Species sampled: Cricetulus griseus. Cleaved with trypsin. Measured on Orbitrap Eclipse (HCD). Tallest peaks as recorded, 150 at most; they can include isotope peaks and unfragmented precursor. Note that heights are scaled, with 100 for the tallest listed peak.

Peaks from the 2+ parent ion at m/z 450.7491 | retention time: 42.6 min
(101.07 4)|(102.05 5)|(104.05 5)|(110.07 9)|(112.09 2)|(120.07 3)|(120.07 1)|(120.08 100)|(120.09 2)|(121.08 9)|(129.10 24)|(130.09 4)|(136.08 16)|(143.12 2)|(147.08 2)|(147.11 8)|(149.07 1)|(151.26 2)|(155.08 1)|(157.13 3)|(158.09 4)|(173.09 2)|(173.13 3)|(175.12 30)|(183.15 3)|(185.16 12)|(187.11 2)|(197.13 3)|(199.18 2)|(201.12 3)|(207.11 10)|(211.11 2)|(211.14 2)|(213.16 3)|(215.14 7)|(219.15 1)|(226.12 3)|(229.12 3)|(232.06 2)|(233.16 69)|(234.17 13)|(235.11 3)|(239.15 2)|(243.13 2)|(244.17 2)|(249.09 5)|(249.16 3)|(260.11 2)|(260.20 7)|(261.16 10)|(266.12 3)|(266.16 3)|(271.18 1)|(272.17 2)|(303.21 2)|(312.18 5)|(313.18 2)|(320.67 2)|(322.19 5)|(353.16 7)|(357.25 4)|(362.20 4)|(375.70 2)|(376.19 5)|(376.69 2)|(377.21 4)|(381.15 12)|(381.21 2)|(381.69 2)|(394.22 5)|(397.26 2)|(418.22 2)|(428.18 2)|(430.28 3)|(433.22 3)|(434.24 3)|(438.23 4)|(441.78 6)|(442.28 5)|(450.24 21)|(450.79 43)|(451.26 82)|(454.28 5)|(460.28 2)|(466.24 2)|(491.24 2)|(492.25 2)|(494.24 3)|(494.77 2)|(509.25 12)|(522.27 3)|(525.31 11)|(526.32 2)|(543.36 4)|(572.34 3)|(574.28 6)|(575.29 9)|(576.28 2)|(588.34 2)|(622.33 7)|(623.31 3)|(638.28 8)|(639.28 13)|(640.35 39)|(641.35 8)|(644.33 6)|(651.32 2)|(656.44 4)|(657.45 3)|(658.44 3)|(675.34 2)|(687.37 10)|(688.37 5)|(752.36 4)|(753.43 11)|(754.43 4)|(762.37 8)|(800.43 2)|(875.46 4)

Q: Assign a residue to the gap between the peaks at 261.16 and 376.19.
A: The spacing comes out at 115.03. That corresponds to aspartate (D), residue mass 115.03.

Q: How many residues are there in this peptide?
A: Its length is 8 residues.

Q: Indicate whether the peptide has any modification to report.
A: No, nothing to report.

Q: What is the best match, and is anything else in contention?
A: FLDAGHKL, 99%

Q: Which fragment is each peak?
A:
mz,ion
110.07,immonium H
120.08,immonium F
121.08,immonium F isotope
201.12,internal-LD-CO
229.12,internal-LD
233.16,a2
234.17,a2 isotope
260.20,y2
261.16,b2
266.12,internal-AGH
266.16,internal-HK
320.67,y6^2
376.19,b3
376.69,b7-NH3^2
377.21,y7^2
381.15,internal-DAGH
394.22,internal-AGHK
397.26,y3
454.28,y4
525.31,y5
526.32,y5 isotope
622.33,y6-H2O
623.31,y6-NH3
640.35,y6
641.35,y6 isotope
752.36,b7-NH3
753.43,y7
754.43,y7 isotope

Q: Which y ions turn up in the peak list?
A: y2, y3, y4, y5, y6 and y7.

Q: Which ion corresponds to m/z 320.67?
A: Peak m/z 320.67 -> y6^2: the last 6 residues (DAGHKL), charge 2+.